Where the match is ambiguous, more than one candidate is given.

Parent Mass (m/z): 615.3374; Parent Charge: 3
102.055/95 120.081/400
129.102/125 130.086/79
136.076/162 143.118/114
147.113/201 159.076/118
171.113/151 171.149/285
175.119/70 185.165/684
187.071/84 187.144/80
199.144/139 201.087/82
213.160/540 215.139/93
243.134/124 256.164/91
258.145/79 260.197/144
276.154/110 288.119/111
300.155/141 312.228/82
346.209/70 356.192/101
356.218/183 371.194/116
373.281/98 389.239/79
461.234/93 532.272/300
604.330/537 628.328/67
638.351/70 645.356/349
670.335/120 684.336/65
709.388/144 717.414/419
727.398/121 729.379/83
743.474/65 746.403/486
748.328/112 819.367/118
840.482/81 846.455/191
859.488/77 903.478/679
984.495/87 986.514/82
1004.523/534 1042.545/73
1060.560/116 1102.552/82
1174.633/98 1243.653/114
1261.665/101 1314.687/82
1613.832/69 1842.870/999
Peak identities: y1 +K 147.11, y2 +E 276.15, y3 +L 389.24, y5 +SQ 604.33, y6 +I 717.41, y7 +E 846.46, y8 +G 903.48, y9 +T 1004.52, y11 +GL 1174.63, y12 +S 1261.67, b2 +VI 213.16, b3 +V 312.23, b8 727.40, b9 +L 840.48, y1-H2O 129.10, y1-NH3 130.09, y2-H2O 258.15, y9-H2O 986.51, y12-H2O 1243.65, y13-H2O 1314.69, y16-H2O 1613.83, b8-H2O 709.39, a2 185.17, internal VA-CO 143.12, internal AS 159.08, internal VA 171.11, internal GE 187.07, internal LT-CO 187.14, internal AE 201.09, internal LT 215.14, internal EI 243.13, internal EAS 288.12, internal VAE 300.16, internal QLE 371.19, E immonium 102.06
Putative peptide: VIVAEASGLTGEISQLEK
Confidence in the match: 0.99
Molecular formula: C80H138N20O29
Calculated monoisotopic mass: 1842.9939 Da
Precursor error: -1.9 ppm
Backbone bonds with an ion: 13 of 17
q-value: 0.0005

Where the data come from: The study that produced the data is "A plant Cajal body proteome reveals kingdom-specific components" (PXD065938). The biological material was derived from Nicotiana benthamiana. The protein sample was treated with trypsin for digestion. The software merged each recognised isotope cluster into one peak at charge 1.